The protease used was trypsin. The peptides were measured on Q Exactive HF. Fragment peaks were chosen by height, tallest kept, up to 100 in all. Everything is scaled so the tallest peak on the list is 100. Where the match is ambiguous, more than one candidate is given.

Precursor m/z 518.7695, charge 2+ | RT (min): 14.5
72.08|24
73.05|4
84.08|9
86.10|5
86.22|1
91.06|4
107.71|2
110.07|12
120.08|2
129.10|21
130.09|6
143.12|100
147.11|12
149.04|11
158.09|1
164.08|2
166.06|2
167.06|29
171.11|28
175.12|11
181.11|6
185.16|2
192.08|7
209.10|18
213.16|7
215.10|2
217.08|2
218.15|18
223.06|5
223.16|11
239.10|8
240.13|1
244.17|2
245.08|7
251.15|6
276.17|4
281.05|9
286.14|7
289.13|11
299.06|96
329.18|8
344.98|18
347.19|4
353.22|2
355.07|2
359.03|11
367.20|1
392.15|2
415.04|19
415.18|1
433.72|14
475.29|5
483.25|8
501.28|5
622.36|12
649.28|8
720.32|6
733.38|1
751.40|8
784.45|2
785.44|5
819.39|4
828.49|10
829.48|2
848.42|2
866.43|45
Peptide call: AVDEFKEAK (prob. 0.99)
Molecular formula: C46H73N11O16
Monoisotopic mass: 1035.5237 Da
Bonds covered: 8 of 8
Residues whose order the peaks leave open: none
Identified fragments: imm(V) 72.08 | imm(K-NH3) 84.08 | imm(F) 120.08 | y1-H2O 129.10 | y1-NH3 130.09 | a2 143.12 | y1 147.11 | b2 171.11 | internal VD 215.10 | internal DE-CO 217.08 | y2 218.15 | internal DE 245.08 | internal FK 276.17 | b3 286.14 | y3-H2O 329.18 | y3 347.19 | y6-H2O++ 367.20 | internal DEF 392.15 | b4 415.18 | y7++ 433.72 | y4 475.29 | y8++ 483.25 | y5 622.36 | y6-H2O 733.38 | y6 751.40 | b7 819.39 | y7-H2O 848.42 | y7 866.43